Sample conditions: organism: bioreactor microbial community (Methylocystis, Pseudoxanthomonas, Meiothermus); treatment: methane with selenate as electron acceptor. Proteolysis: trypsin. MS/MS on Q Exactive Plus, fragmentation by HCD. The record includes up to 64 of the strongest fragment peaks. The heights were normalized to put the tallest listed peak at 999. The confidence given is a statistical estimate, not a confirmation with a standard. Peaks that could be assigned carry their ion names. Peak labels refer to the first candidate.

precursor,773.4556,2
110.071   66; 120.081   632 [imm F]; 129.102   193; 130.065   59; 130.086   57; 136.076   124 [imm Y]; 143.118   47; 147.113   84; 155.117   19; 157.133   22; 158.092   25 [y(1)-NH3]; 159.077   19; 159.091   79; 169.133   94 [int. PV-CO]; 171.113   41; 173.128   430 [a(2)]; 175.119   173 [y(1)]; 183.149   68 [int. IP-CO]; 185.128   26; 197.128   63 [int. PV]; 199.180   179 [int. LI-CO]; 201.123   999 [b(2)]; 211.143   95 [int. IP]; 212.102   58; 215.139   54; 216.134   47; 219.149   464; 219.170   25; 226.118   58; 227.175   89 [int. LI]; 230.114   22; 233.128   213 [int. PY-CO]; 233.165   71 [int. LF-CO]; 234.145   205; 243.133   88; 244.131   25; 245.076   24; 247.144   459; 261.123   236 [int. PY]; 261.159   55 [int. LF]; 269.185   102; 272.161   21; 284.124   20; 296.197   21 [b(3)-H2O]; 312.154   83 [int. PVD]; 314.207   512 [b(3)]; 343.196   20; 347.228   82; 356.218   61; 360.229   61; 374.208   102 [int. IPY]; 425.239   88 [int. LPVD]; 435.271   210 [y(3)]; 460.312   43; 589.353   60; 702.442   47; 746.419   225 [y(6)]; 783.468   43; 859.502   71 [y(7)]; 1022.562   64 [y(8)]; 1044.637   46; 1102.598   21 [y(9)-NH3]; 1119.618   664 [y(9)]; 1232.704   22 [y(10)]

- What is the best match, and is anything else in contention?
  SLIIPYLPVDLFR
P(correct): 0.99

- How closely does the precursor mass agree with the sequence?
  The mass error is 0.0 ppm, as the calculated m/z is 773.4556.

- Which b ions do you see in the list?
  b2 and b3.

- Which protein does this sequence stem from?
  2-octaprenyl-6-methoxyphenyl hydroxylase (LMG27198_21060, A0A9W6LS97, Methylocystis echinoides), residues 363 to 375.

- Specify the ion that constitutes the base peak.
  m/z 201.123 is assigned as b(2), that is, the first 2 residues (SL), charge 1+.